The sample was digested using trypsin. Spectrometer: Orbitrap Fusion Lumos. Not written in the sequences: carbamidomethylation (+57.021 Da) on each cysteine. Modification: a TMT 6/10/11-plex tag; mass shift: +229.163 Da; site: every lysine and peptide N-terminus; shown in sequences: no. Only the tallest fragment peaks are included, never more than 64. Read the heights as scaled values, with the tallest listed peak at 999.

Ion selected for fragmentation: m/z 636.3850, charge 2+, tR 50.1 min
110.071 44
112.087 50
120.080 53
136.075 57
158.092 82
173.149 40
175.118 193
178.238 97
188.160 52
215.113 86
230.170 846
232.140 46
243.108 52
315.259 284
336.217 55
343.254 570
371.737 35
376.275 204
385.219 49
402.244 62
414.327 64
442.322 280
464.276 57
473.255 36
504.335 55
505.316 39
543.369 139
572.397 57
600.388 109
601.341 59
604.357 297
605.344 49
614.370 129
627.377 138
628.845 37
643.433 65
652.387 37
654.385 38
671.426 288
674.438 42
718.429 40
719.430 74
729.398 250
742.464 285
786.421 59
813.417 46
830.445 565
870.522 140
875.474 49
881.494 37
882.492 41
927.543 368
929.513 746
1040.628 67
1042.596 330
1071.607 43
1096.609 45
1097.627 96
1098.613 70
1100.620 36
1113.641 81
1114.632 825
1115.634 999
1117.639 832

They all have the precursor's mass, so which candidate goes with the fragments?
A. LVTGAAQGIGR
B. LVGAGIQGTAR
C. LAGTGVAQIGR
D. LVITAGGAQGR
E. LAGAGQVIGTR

Answer: A
Ion types: b and y; matched: 16 for A, 5 for B, 6 for C, 7 for D and 3 for E.

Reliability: confident
Ions assigned: y1 = 175.118; y2 = 232.140; y4 = 402.244; y6 = 601.341; y8 = 729.398; y9 = 830.445; y10 = 929.513; b1 = 343.254; b2 = 442.322; b3 = 543.369; b4 = 600.388; b5 = 671.426; b6 = 742.464; b7 = 870.522; b8 = 927.543; b9 = 1040.628; y1-NH3 = 158.092; y2-NH3 = 215.113; y4-NH3 = 385.219; y9-NH3 = 813.417; a1 = 315.259; a2 = 414.327; a4 = 572.397; a5 = 643.433; parent-H2O(2+) = 627.377; Imm-R-NH3 = 112.087; cleaved tag = 230.170